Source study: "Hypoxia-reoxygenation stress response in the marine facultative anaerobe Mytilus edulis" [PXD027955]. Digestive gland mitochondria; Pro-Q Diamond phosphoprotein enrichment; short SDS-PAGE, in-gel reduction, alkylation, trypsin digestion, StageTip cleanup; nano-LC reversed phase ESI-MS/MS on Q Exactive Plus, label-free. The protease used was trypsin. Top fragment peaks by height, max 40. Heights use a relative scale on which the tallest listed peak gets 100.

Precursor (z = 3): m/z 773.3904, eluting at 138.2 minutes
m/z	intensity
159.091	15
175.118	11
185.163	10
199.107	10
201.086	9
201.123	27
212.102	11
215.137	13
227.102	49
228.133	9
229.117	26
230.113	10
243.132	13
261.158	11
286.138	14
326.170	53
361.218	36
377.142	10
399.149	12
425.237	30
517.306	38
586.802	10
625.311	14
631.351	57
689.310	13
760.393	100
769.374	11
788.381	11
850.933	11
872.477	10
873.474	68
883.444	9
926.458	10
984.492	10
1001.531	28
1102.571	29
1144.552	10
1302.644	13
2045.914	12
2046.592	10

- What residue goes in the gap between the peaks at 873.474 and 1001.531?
  The gap amounts to 128.057; the matching residue is glutamine (Q) at residue mass 128.059.

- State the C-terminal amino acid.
  It is arginine (R).

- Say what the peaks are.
  175.118  y1 +R
361.218  y3 +VS
517.306  y5 +GV
631.351  y6 +N
760.393  y7 +E
873.474  y8 +L
1001.531  y9 +Q
1102.571  y10 +T
201.086  b2 +EA
689.310  b6
788.381  b7 +V
883.444  b8-H2O
199.107  internal PE-CO
201.123  internal EV-CO
212.102  internal TQ-H2O
215.137  internal LE-CO
227.102  internal PE
229.117  internal EV
230.113  internal TQ
243.132  internal LE
326.170  internal PEV
425.237  internal PEVV

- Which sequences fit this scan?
  EAYPEVVIDAETQLENGVVSR
ID confidence: confident
Close rivals: none

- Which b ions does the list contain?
  b2, b6 and b7.

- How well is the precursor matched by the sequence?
  The theoretical m/z is 773.3885, which gives an error of +2.4 ppm.